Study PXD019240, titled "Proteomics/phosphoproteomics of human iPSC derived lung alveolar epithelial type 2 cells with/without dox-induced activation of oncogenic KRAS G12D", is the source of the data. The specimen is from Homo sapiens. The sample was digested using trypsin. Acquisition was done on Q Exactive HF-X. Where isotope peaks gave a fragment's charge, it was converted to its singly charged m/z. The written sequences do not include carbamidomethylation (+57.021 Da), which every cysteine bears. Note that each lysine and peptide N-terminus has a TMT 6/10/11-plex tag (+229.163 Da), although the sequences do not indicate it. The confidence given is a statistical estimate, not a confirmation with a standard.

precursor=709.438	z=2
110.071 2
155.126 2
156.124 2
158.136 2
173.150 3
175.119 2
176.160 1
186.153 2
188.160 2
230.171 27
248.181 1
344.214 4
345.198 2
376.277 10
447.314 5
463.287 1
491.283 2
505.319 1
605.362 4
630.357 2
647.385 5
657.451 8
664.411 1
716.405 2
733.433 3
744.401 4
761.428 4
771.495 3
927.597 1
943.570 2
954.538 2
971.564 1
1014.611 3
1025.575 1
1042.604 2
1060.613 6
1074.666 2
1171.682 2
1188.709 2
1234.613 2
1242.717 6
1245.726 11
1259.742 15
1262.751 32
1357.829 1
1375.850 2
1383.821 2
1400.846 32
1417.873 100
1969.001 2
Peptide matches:
- NFRNPLAK | almost certain
Bond coverage: 6 of 7
Protein: Alpha-enolase (ENO1, P06733)
Location: 427-434
Precursor neutral mass: 1416.861 Da
Order not fixed by the main ion series: P5-L6
Matched peaks: y1 376.277, y2 447.314, y4 657.451, y5 771.495, y6 927.597, y7 1074.666, b1 344.214, b2 491.283, b3 647.385, b4 761.428, b6 971.564, b7 1042.604, b3-NH3 630.357, b4-NH3 744.401, b6-NH3 954.538, b7-NH3 1025.575, a2 463.287, a4 733.433, a6 943.570, a7 1014.611, precursor 1417.873, tag ion 230.171